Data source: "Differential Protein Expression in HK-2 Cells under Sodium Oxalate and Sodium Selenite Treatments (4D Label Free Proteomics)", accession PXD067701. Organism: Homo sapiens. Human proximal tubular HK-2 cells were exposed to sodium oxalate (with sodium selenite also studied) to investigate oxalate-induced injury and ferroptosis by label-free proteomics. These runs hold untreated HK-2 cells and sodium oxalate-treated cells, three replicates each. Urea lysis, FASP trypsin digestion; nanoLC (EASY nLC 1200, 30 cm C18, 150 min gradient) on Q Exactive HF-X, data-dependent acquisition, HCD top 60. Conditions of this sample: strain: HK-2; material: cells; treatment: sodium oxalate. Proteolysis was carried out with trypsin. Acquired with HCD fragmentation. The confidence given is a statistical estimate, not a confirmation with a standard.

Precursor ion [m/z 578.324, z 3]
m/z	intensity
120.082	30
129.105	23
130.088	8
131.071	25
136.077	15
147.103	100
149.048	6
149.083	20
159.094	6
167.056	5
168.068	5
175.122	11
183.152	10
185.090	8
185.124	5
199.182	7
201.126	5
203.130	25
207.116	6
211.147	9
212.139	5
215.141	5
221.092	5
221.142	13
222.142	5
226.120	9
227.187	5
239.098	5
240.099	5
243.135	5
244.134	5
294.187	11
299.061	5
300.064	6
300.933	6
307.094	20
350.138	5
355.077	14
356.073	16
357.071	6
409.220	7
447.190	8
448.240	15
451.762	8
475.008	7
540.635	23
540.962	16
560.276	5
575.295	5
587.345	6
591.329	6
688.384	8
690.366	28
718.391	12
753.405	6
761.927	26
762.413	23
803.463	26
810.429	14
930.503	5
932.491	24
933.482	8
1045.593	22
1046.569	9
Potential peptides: {"LPSFDKLELLEC[Carbamidomethyl]IR": 0.99}
PTMs: carbamidomethylation on C12
Chemical formula: C78H129N19O23S
Calculated monoisotopic mass: 1731.9229 Da
Peaks accounted for:
120.082	30	immonium F
129.105	23	?
130.088	8	?
131.071	25	?
136.077	15	?
147.103	100	?
149.048	6	?
149.083	20	?
159.094	6	?
167.056	5	?
168.068	5	?
175.122	11	y1
183.152	10	a2
185.090	8	?
185.124	5	?
199.182	7	?
201.126	5	?
203.130	25	?
207.116	6	?
211.147	9	b2
212.139	5	?
215.141	5	?
221.092	5	?
221.142	13	?
222.142	5	?
226.120	9	?
227.187	5	?
239.098	5	?
240.099	5	?
243.135	5	?
244.134	5	?
294.187	11	?
299.061	5	?
300.064	6	?
300.933	6	?
307.094	20	?
350.138	5	internal SFD
355.077	14	?
356.073	16	?
357.071	6	?
409.220	7	?
447.190	8	internal PSFD
448.240	15	y3
451.762	8	?
475.008	7	?
540.635	23	?
540.962	16	?
560.276	5	b5
575.295	5	?
587.345	6	y9(2+)
591.329	6	?
688.384	8	b6
690.366	28	y5
718.391	12	y11(2+)
753.405	6	y12-17(2+)
761.927	26	?
762.413	23	?
803.463	26	y6
810.429	14	y13(2+)
930.503	5	b8
932.491	24	y7
933.482	8	?
1045.593	22	y8
1046.569	9	?